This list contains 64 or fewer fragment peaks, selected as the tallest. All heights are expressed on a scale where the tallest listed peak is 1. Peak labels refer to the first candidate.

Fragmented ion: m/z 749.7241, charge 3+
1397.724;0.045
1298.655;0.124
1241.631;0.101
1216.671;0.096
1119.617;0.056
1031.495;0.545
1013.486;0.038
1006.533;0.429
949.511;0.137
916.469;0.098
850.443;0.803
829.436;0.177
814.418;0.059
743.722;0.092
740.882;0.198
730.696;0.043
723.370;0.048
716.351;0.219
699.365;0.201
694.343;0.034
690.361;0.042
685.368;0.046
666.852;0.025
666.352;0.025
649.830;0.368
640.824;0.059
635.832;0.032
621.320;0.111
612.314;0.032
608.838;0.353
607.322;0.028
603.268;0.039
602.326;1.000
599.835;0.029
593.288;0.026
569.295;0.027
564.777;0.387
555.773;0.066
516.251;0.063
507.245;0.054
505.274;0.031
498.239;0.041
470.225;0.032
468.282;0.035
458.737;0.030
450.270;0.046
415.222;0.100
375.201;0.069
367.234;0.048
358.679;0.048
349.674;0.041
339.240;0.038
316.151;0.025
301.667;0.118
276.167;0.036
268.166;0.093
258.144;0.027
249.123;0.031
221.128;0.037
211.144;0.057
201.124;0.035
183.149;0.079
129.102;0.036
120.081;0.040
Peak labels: 276.167 = y2; 505.274 = y4; 602.326 = y5; 301.667 = y5(2+); 375.201 = y6(2+); 850.443 = y7; 949.511 = y8; 1006.533 = y9; 1119.617 = y10; 1216.671 = y11; 608.838 = y11(2+); 666.352 = y12(2+); 603.268 = b5; 716.351 = b6; 358.679 = b6(2+); 829.436 = b7; 415.222 = b7(2+); 916.469 = b8; 458.737 = b8(2+); 1031.495 = b9; 516.251 = b9(2+); 564.777 = b10(2+); 1241.631 = b11; 621.320 = b11(2+); 1298.655 = b12; 649.830 = b12(2+); 1397.724 = b13; 699.365 = b13(2+); 599.835 = y11-H2O(2+); 349.674 = b6-H2O(2+); 1013.486 = b9-H2O; 507.245 = b9-H2O(2+); 555.773 = b10-H2O(2+); 612.314 = b11-H2O(2+); 640.824 = b12-H2O(2+); 690.361 = b13-H2O(2+); 740.882 = b14-H2O(2+); 814.418 = b15-H2O(2+); 743.722 = parent-H2O(3+); 183.149 = internal-PL-CO; 201.124 = internal-SL; 211.144 = internal-PL; 221.128 = internal-TF-CO; 249.123 = internal-TF; 258.144 = internal-GVT; 268.166 = internal-PLG; 316.151 = internal-LSD; 367.234 = internal-PLGV; 468.282 = internal-PLGVT; 120.081 = imm F; 666.852 = y12(2+)+i
Candidate sequences: {"RAC(cam)QSLLSDPLGVTFPTQTR": "secure"}
Elemental formula: C96H159N29O31S | Error: +1.2 ppm | Matched intensity: 94% | Bonds covered: 13 of 19 | Measured neutral mass: 2246.150 Da

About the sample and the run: Experimental condition: run type: standard. Acquired with HCD fragmentation. These are synthetic peptides, not a digest.